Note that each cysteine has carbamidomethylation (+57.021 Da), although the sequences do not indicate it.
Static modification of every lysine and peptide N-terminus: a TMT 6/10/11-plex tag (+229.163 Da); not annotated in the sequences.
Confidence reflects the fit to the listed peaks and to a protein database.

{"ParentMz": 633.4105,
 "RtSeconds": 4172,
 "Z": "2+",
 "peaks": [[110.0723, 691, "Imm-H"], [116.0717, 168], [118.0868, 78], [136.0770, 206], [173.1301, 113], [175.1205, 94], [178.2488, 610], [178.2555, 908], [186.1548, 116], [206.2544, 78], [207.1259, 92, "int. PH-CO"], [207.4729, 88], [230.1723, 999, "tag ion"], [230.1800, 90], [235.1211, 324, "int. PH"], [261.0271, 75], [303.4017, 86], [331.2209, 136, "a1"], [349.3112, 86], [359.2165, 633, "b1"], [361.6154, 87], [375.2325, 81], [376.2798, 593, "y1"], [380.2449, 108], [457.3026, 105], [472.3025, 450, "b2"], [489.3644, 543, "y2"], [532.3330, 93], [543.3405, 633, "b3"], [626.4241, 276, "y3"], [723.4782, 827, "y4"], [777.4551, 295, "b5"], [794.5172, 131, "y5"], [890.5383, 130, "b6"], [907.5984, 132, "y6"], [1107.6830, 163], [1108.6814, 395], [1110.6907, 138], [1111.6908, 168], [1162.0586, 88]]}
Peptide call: ELAPHLK
Match confidence: 99%
Modified residues: only the fixed ones
Calculated mass: 1264.7909 Da
Precursor error: +12.3 ppm
Backbone bonds with an ion: 6 of 6
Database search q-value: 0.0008

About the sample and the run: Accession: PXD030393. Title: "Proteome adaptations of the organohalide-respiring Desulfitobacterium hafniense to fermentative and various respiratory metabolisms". The sample under study is from Desulfitobacterium hafniense DCB-2. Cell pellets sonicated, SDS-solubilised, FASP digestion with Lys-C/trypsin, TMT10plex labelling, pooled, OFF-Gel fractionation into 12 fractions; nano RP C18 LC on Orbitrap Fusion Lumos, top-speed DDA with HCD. Conditions of this sample: strain: DCB-2; material: cells; extract: OFF-Gel peptide fraction; fraction: 09. Digestion: trypsin. MS instrument: Orbitrap Fusion Lumos | fragmentation: HCD.